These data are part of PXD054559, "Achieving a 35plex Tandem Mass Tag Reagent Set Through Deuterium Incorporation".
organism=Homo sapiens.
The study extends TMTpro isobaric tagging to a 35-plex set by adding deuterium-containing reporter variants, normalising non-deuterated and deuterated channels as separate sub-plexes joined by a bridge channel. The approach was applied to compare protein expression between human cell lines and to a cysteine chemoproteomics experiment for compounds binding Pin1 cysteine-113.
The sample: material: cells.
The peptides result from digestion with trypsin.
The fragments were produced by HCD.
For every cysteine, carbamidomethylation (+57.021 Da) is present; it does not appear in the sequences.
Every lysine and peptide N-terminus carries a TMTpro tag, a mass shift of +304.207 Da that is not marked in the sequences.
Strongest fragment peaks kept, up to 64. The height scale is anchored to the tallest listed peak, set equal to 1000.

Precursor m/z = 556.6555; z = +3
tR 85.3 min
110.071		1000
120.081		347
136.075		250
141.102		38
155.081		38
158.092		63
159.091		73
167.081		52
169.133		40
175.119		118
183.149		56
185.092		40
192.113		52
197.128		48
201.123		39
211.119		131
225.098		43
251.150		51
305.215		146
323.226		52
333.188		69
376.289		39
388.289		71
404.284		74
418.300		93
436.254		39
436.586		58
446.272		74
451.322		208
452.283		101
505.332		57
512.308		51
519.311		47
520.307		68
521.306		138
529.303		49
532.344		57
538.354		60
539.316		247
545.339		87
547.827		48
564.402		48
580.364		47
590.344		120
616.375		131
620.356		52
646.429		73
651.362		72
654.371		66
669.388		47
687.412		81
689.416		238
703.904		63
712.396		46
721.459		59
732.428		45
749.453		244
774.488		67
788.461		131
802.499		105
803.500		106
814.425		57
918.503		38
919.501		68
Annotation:
175.119,y1
333.188,y3
446.272,y4
545.339,y5
616.375,y6
687.412,y7
788.461,y8
919.501,y9
452.283,b1
539.316,b2
749.453,b4
158.092,y1-NH3
521.306,b2-H2O
721.459,a4
120.081,imm(F)
305.215,intact tag
Putative peptide: FSPLMTAAVLGTR
Confidence in the match: 99%
PTMs: only the fixed ones | Molecular formula: C69[13C]7H127N17[15N]2O20S | Theoretical neutral mass: 1666.9401 Da | Precursor mass error: +2.7 ppm | Share of listed intensity explained: 33% | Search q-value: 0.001 | Protein's organism: Homo sapiens | Precursor neutral mass: 1666.945 Da | Stretches of unproven order: P3-L4, G11-T12